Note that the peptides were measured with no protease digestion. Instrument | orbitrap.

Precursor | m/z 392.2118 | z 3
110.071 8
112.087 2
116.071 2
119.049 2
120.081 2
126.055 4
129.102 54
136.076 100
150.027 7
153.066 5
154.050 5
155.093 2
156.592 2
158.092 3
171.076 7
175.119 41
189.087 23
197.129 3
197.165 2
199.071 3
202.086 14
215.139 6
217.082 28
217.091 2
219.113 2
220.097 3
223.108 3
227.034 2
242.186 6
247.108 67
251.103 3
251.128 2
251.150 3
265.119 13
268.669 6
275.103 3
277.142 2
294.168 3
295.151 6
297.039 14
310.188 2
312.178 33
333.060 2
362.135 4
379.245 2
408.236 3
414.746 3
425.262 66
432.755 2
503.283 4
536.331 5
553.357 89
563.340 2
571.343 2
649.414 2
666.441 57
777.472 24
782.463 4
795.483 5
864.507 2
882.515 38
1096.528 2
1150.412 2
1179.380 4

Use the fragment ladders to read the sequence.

The precursor, m/z 392.2118 with charge state 3+, has neutral mass 1173.614 Da.

The y ladder begins at 19.018 (water plus a proton) and is read from the C-terminus:
y1 175.119: +156.101 = R
y2 312.178: +137.059 = H
y3 425.262: +113.084 = L/I
y4 553.357: +128.095 = K
y5 666.441: +113.084 = L/I
y6 795.483: +129.042 = E
y7 882.515: +87.032 = S
How far from the last y ion to MH+? 292.11 = perhaps E + Y (order unknown)

These steps get as far as <gap 292.11>SELKLHR, leaving the gaps open. I and L are not distinguished.

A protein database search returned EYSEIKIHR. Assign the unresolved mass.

292.11 Da is EY, whose residues add up to 292.106.
Whole peptide: calculated 1173.614 Da, measured 1173.614.

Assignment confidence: firm, 99%
Fragment ions:
175.119 y1
312.178 y2
156.592 y2++
425.262 y3
553.357 y4
666.441 y5
795.483 y6
882.515 y7
158.092 y1-NH3
294.168 y2-H2O
295.151 y2-NH3
408.236 y3-NH3
536.331 y4-NH3
268.669 y4-NH3++
649.414 y5-NH3
777.472 y6-H2O
864.507 y7-H2O
432.755 y7-H2O++
275.103 b2-H2O
362.135 b3-H2O
265.119 a2
189.087 internal SE-CO
199.071 internal SE-H2O
217.082 internal SE
223.108 internal YS-CO
242.186 internal IK
251.103 internal YS
251.150 internal IH
379.245 internal KIH
110.071 imm(H)
112.087 imm(R-NH3)
136.076 imm(Y)